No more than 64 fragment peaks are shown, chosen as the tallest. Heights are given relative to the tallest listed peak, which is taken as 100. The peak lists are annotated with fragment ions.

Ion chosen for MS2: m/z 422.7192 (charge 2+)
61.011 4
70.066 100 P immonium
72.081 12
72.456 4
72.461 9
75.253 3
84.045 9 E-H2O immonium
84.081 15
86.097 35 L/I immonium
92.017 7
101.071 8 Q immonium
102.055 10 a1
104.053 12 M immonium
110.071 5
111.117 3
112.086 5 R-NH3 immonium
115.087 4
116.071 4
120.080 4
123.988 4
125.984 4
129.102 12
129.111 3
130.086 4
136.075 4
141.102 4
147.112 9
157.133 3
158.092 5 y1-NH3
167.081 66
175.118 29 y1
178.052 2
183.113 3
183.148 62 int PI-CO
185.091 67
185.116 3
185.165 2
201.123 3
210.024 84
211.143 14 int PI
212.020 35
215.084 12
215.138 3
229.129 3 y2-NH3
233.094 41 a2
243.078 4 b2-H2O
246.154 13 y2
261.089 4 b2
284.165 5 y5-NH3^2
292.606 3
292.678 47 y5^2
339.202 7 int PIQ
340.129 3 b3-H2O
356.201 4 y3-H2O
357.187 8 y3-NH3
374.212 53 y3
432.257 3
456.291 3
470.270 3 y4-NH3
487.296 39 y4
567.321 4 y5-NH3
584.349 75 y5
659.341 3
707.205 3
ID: EMPIQAR
Est. probability: 99%
Mods: none
Calculated mass: 843.4273 Da
Error: -4.1 ppm
Explained intensity: 59%
Bonds covered: 5 of 6
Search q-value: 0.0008
Source protein: Putative HTH-type transcriptional regulator, rrf2 family (NITMOv2_0333, A0A0K2G719)
Location: 23-29
Order taken from the database: E1-M2

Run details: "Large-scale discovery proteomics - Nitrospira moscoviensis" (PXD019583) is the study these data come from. Sample origin: Nitrospira moscoviensis. Conditions of this sample: run type: fraction series; strain: M-1; genome: NZ_CP011801.1; material: cells; medium: NOB mineral salts medium with nitrite; setting: membrane bioreactor, steady state; extract: soluble protein fraction, high pH reversed-phase fractionated; fraction: high pH fraction 2. Proteins were cut into peptides with trypsin. Note that the instrument was Q Exactive.